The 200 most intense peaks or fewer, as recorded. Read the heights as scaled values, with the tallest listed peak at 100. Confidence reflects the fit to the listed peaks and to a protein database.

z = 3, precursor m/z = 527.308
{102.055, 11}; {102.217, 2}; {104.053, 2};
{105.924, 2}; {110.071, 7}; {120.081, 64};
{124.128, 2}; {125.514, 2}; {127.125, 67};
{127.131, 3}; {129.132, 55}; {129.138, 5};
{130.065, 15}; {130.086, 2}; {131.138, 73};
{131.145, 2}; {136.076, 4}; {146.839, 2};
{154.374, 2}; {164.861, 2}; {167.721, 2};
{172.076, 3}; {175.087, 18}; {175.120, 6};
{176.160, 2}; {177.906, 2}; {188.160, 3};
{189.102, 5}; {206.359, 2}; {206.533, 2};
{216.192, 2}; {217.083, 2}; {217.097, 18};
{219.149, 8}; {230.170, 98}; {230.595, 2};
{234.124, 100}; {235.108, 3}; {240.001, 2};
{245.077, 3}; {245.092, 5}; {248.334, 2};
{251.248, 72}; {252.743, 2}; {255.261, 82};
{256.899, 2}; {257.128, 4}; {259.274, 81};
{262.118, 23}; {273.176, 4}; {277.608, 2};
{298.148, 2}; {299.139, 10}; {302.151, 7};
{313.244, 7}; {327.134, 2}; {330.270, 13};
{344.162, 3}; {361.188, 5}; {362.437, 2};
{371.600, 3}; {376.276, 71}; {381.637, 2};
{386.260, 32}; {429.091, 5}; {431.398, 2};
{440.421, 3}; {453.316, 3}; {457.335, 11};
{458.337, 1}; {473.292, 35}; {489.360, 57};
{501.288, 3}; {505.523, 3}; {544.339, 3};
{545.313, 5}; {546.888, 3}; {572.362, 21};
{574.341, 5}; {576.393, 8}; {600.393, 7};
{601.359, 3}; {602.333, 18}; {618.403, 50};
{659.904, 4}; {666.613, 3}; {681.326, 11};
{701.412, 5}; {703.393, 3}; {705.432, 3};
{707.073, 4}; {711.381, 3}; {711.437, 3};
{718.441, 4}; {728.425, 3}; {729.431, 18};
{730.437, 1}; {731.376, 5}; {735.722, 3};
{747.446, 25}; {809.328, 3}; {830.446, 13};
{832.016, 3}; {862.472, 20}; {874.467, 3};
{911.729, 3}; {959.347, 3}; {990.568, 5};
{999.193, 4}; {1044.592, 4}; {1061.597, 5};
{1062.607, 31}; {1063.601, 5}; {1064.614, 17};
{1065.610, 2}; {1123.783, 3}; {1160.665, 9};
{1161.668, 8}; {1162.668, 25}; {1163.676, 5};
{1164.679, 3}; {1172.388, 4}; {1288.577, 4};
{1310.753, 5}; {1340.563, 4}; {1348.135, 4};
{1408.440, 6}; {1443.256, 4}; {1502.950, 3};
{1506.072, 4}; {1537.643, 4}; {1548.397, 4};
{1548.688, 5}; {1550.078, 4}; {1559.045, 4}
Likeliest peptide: NFVK(tmt)DEELK(tmt)
Estimated confidence: very strong
Could also be: none
Calculated mass: 1578.9023 Da; Cleavages seen: 7 of 8; Organism: Mytilus galloprovincialis; Residues whose order the peaks leave open: N1-F2
Assigned peaks:
m/z 102.055: imm(E)
m/z 120.081: imm(F)
m/z 127.125: reporter
m/z 127.131: reporter
m/z 129.132: reporter
m/z 129.138: reporter
m/z 131.138: reporter
m/z 131.145: reporter
m/z 230.170: whole tag
m/z 234.124: a2
m/z 245.092: b2-NH3
m/z 262.118: b2
m/z 344.162: b3-NH3
m/z 361.188: b3
m/z 376.276: y1
m/z 489.360: y2
m/z 572.362: internal VK(tmt)D
m/z 600.393: y3-H2O
m/z 601.359: y6-H2O++
m/z 602.333: internal K(tmt)DE
m/z 618.403: y3
m/z 659.904: y7++
m/z 718.441: b4
m/z 729.431: y4-H2O
m/z 730.437: y4-H2O isotope
m/z 731.376: internal K(tmt)DEE
m/z 747.446: y4
m/z 862.472: y5

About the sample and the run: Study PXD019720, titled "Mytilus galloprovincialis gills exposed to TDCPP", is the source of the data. Organism: Mytilus galloprovincialis. The protease used was trypsin. MS/MS acquired on LTQ Orbitrap Elite.